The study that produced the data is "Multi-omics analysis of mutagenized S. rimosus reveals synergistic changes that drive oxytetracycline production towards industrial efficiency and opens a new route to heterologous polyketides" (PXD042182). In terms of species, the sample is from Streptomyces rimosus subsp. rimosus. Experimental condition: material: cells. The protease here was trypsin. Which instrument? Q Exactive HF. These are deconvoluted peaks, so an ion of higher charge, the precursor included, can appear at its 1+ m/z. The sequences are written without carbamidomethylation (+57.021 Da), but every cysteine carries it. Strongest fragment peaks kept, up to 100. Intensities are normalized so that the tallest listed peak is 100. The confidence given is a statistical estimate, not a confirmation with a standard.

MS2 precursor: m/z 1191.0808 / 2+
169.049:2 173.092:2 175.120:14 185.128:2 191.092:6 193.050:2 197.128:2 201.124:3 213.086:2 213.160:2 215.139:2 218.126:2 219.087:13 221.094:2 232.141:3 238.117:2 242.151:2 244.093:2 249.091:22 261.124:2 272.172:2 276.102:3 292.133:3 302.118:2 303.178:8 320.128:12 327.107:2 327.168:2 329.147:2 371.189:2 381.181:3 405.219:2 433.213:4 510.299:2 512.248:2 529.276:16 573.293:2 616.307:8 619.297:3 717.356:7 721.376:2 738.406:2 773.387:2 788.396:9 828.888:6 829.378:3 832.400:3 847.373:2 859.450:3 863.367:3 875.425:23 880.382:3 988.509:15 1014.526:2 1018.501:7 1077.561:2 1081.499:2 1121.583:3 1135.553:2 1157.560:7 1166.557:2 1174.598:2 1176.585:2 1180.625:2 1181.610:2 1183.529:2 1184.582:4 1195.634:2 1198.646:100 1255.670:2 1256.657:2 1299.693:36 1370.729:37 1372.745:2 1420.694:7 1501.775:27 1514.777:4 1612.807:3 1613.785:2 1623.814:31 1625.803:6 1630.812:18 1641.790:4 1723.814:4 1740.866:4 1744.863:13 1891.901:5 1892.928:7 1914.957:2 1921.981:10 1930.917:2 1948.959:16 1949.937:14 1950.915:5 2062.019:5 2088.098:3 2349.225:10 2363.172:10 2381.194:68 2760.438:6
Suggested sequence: M[Oxidation]TALGFNEMATPILSATSPEGAR - almost certain
PTMs: oxidation on M1; Elemental formula: C101H165N27O35S2; Monoisotopic mass: 2380.1403 Da; Backbone bonds with an ion: 18 of 22; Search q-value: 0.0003; Protein's organism: Streptomyces rimosus; Order not shown by the fragments: M1-T2, G5-F6, P12-I13, G21-A22
Fragment matches: 175.120 (y_1), 303.178 (y_3), 529.276 (y_5), 616.307 (y_6), 717.356 (y_7), 788.396 (y_8), 875.425 (y_9), 988.509 (y_10), 1198.646 (y_12), 1299.693 (y_13), 1370.729 (y_14), 1501.775 (y_15), 1630.812 (y_16), 1744.863 (y_17), 1948.959 (y_19), 2062.019 (y_20), 249.091 (b_2), 320.128 (b_3), 433.213 (b_4), 880.382 (b_8), 1183.529 (b_11), 1949.937 (b_19), 512.248 (y_5-NH3), 1180.625 (y_12-H2O), 1181.610 (y_12-NH3), 1612.807 (y_16-H2O), 1613.785 (y_16-NH3), 302.118 (b_3-H2O), 619.297 (b_6-H2O), 863.367 (b_8-NH3), 221.094 (a_2), 292.133 (a_3), 405.219 (a_4), 173.092 (int. TA), 185.128 (int. AL), 201.124 (int. LS), 242.151 (int. ALG), 244.093 (int. NE)